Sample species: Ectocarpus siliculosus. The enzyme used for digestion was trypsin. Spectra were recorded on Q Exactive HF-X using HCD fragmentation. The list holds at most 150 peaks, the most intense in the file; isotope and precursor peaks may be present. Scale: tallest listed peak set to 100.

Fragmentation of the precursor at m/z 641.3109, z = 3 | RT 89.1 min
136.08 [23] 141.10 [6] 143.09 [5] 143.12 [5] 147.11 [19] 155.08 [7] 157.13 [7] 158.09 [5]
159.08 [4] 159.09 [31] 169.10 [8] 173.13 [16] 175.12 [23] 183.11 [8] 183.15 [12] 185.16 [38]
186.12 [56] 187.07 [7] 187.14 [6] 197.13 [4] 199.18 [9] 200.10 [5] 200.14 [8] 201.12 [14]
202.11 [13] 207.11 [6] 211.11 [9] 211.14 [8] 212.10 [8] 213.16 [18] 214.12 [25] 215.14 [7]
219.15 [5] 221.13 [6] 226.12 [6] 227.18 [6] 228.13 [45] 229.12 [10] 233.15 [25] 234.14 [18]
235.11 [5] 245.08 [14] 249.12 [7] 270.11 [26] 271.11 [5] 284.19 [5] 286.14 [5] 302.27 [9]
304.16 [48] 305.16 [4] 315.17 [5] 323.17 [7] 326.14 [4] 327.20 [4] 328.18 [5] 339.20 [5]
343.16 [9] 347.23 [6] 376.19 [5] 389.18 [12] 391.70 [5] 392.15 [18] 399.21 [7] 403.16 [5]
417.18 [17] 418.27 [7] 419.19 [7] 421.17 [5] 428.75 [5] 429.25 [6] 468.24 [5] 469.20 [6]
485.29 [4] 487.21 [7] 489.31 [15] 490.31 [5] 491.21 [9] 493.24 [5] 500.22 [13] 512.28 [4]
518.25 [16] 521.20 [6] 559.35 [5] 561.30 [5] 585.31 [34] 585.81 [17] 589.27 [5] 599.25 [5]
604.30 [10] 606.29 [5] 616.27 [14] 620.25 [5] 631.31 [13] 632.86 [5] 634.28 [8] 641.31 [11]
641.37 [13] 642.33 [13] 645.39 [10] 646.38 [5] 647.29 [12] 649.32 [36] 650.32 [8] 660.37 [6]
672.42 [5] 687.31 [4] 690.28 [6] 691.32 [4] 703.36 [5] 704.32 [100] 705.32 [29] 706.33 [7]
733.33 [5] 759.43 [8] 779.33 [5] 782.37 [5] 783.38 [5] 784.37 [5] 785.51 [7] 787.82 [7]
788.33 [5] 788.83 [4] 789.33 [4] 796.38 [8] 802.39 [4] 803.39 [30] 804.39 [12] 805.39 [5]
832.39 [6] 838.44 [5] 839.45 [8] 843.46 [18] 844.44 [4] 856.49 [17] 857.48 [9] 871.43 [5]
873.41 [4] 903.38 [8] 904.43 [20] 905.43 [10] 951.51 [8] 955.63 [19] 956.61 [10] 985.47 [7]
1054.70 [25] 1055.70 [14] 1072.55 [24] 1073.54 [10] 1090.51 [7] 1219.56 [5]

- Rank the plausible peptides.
  #1 VIDEFVEWTVGEVDER [99%]

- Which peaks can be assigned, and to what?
  175.12 = y1, 304.16 = y2, 419.19 = y3, 518.25 = y4, 647.29 = y5, 704.32 = y6, 803.39 = y7, 904.43 = y8, 1090.51 = y9, 1219.56 = y10, 213.16 = b2, 328.18 = b3, 604.30 = b5, 703.36 = b6, 158.09 = y1-17, 185.16 = a2, 641.31 = precursor^3, 376.19 = int EFV, 392.15 = int DEF, 417.18 = int EWT, 491.21 = int DEFV, 159.09 = imm W, 305.16 = y2 M+1, 705.32 = y6 M+1, 706.33 = y6 M+2, 804.39 = y7 M+1, 805.39 = y7 M+2, 905.43 = y8 M+1